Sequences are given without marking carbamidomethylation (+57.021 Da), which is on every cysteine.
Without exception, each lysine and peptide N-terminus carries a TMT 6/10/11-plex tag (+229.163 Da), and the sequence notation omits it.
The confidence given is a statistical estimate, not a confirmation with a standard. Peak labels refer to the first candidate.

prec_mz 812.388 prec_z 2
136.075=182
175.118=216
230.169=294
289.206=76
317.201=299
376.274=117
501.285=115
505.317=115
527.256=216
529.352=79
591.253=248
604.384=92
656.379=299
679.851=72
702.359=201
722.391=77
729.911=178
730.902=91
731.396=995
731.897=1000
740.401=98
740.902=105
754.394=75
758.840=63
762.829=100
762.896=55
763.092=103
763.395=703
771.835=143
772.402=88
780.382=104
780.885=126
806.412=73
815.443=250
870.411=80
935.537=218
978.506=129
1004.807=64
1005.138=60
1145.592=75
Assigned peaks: {"763.395": "precursor-H3PO4++", "656.379": "b4+", "317.201": "b1+", "230.169": "intact tag", "591.253": "y5+", "935.537": "b7-H3PO4+", "175.118": "y1+", "527.256": "y5-CH4SO+", "780.885": "precursor-CH4SO++ iso1", "780.382": "precursor-CH4SO++", "870.411": "y8-H3PO4+", "289.206": "a1+"}
Proposed sequence: SPLEPIS(ph)PGM(ox)DR 90%
PTMs: phosphorylation on S7 and oxidation on M10
Theoretical neutral mass: 1622.7578 Da
Explained intensity: 37%
Cleavages seen: 4 of 11
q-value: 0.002
Source protein: Chromodomain-helicase-DNA-binding protein 2 isoform X1 (chd2, A0A8M9PQC3)
Residues: 1789-1800
Organism: Danio rerio
Observed mass: 1622.761 Da

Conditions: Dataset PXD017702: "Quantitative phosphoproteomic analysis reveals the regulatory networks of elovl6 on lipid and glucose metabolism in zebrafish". Taxon: Danio rerio. Experimental condition: material: liver; extract: IMAC phosphopeptide enrichment; tmt mix: wild type and elovl6 knockout livers. The digestion used trypsin. Spectra were recorded on Q Exactive Plus using HCD fragmentation.